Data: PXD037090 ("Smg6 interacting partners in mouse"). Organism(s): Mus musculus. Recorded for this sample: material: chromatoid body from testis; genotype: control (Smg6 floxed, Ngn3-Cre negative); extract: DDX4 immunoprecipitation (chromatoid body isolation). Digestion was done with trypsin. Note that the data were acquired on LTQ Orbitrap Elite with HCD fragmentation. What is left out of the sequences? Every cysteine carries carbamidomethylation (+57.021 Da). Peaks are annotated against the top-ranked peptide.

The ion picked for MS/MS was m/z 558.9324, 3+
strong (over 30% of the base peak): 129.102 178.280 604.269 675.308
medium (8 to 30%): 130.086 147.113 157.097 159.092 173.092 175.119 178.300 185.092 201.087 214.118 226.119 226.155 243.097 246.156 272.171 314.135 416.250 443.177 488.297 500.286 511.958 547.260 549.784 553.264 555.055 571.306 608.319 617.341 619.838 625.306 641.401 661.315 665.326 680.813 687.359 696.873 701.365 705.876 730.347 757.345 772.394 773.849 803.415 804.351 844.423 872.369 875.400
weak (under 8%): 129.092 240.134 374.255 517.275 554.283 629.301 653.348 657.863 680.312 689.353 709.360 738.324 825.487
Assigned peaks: 175.119 (y1); 246.156 (y2); 374.255 (y3); 488.297 (y4); 617.341 (y5); 803.415 (y6); 738.324 (y12^2); 773.849 (y13^2); 629.301 (b6); 872.369 (b8); 553.264 (prec-NH3^3); 159.092 (imm. W)
Best hit: KANEDAENWENKAR
Posterior probability: 99%
Alternatives: n/a
Modifications: none
Calculated monoisotopic mass: 1673.7758 Da
Precursor mass error: -0.2 ppm
Matched intensity: 17%
Cleavages seen: 9 of 13
Organism: Mus musculus
Measured neutral mass: 1673.775 Da
Further peaks fit a co-eluting peptide: SGPKPFSAPKPQTSPSPKPATK, 4+, precursor 559.56. Ions: 147.113 (y1); 416.250 (y4); 641.401 (y6); 701.365 (b7); 825.487 (y8)